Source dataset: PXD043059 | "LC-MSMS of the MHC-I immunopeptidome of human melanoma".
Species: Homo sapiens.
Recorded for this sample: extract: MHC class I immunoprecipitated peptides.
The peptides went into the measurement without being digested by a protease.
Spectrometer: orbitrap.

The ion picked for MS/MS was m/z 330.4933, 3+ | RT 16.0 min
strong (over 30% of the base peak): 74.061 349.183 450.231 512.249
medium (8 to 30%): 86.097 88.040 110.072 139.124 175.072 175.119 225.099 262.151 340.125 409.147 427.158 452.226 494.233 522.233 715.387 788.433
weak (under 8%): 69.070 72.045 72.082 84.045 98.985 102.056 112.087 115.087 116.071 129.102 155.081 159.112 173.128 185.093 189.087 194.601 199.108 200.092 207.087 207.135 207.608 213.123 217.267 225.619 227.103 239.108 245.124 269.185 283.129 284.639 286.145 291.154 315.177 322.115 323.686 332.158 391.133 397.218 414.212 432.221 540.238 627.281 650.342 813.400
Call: DSHSITSSR
Probability correct: 0.99
Molecular formula: C38H64N14O17 | Calculated monoisotopic mass: 988.4574 Da | Precursor mass error: +0.7 ppm | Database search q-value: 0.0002 | Observed mass: 988.458 Da | Residues the ladder does not order: D1-H3
Ion assignments:
74.06,Imm-T
86.10,Imm-L/I
88.04,a1
110.07,Imm-H
112.09,Imm-R-NH3
175.07,a2
175.12,y1
189.09,internal TS
207.09,internal SH-H2O
225.10,internal SH
225.62,y4 2+
245.12,y2-NH3
262.15,y2
322.12,b3-H2O
332.16,y3-NH3
340.13,b3
349.18,y3
409.15,b4-H2O
427.16,b4
432.22,y4-H2O
450.23,y4
512.25,a5
522.23,b5-H2O
540.24,b5
650.34,y6